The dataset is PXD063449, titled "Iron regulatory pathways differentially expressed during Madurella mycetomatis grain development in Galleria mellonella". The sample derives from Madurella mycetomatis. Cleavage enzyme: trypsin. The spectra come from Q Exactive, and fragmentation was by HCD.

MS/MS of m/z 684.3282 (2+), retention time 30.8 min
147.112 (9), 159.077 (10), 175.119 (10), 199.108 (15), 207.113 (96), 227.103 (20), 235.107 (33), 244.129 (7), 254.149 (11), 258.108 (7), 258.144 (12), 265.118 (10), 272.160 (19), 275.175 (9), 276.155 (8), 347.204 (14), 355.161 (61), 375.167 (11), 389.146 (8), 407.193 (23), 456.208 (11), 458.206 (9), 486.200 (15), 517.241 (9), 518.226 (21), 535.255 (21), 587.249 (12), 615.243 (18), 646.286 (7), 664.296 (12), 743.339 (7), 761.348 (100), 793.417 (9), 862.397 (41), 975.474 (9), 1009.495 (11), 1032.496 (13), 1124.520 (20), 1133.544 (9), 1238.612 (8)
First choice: AYTGLTPEQMEK (prob. 0.99)
PTMs: none | Molecular formula: C59H94N14O21S | Calculated monoisotopic mass: 1366.6439 Da | Mass error: -1.5 ppm | Intensity explained: 86% | Bonds covered: 10 of 11 | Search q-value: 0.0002 | Protein's organism: Madurella mycetomatis | Precursor neutral mass: 1366.642 Da | Cleavage: one end was not made by the enzyme | Order not fixed by the main ion series: A1-Y2
Assigned peaks:
147.112 9 y1
159.077 10 int(TG)
175.119 10 ?
199.108 15 int(TP)
207.113 96 a2
227.103 20 int(PE)
235.107 33 b2
244.129 7 ?
254.149 11 int(TGL-H2O)
258.108 7 int(EQ)
258.144 12 y2-H2O
265.118 10 int(YT)
272.160 19 int(TGL)
275.175 9 ?
276.155 8 y2
347.204 14 ?
355.161 61 int(PEQ)
375.167 11 b4-H2O
389.146 8 int(EQM)
407.193 23 y3
456.208 11 int(TPEQ)
458.206 9 ?
486.200 15 int(PEQM)
517.241 9 y4-H2O
518.226 21 y4-NH3
535.255 21 y4
587.249 12 ?
615.243 18 int(PEQME)
646.286 7 y5-H2O
664.296 12 y5
743.339 7 y6-H2O
761.348 100 y6
793.417 9 ?
862.397 41 y7
975.474 9 y8
1009.495 11 ?
1032.496 13 y9
1124.520 20 ?
1133.544 9 y10
1238.612 8 ?